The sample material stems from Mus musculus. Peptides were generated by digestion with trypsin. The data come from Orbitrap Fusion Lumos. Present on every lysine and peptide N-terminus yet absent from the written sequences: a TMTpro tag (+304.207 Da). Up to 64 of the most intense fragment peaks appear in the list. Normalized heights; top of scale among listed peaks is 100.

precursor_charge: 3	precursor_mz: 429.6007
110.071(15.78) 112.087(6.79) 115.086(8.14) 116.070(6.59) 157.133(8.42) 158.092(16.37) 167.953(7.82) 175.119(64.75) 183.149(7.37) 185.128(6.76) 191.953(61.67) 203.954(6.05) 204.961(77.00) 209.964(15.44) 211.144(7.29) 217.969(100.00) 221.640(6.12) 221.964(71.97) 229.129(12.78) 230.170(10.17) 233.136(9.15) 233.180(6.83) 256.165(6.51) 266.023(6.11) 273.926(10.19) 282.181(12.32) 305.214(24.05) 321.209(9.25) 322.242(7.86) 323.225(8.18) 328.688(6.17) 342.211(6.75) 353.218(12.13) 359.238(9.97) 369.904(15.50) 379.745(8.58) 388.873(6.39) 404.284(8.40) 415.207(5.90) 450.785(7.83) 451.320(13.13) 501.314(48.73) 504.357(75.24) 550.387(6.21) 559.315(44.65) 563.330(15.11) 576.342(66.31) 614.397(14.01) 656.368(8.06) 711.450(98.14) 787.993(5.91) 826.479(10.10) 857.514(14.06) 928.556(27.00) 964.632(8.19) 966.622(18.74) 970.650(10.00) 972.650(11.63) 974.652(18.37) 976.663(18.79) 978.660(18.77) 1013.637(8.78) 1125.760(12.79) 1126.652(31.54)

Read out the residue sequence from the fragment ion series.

Precursor record: m/z 429.6007 | charge 3+ | neutral mass 1285.780 Da.

y ladder as read from the C-terminus, with water plus a proton (19.018) as the base:
y1 175.119: +156.101 = R
y3 359.238: +184.119 = maybe A + L/I; order not shown
y5 501.314: +142.076 = possibly A + A
y6 614.397: +113.083 = L/I
y7 711.450: +97.053 = P
y8 826.479: +115.029 = D
End of the y ladder to MH+: 460.31 = R with the terminal +304.21

b ladder, starting at 1.007 for a proton, read from the N-terminus:
b2 576.342: +575.335 = maybe D + R, after taking off the terminal +304.21; order not shown
b? 857.514: +281.172 = a gap that this step does not resolve
b? 928.556: +71.042 = A
Interval from the last b ion to the full peptide (MH+ less H2O): 340.22 = a gap that this step does not resolve

Across the two ladders, b 857.514 to the complement of y 501.314: 71.03 = A

From these steps alone: RDPLAA(184.119 Da)R. Each L may be isoleucine.

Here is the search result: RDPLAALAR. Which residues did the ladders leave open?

- LA: calculated 184.121, observed 184.119
Whole peptide: calculated 1285.779 Da, measured 1285.780.

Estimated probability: 0.99
Assigned peaks:
* 711.450 = y7+
* 576.342 = b2+
* 175.119 = y1+
* 501.314 = y5+
* 559.315 = b2-NH3+
* 928.556 = b6+
* 305.214 = whole tag
* 158.092 = y1-NH3+
* 857.514 = b5+
* 614.397 = y6+
* 229.129 = y2-NH3+
* 282.181 = int(PLA)
* 353.218 = int(PLAA)
* 826.479 = y8+
* 359.238 = y3+
* 656.368 = b3-NH3+
* 112.087 = immonium R-NH3
* 342.211 = y3-NH3+
* 256.165 = int(LAA)
* 328.688 = b3-NH3++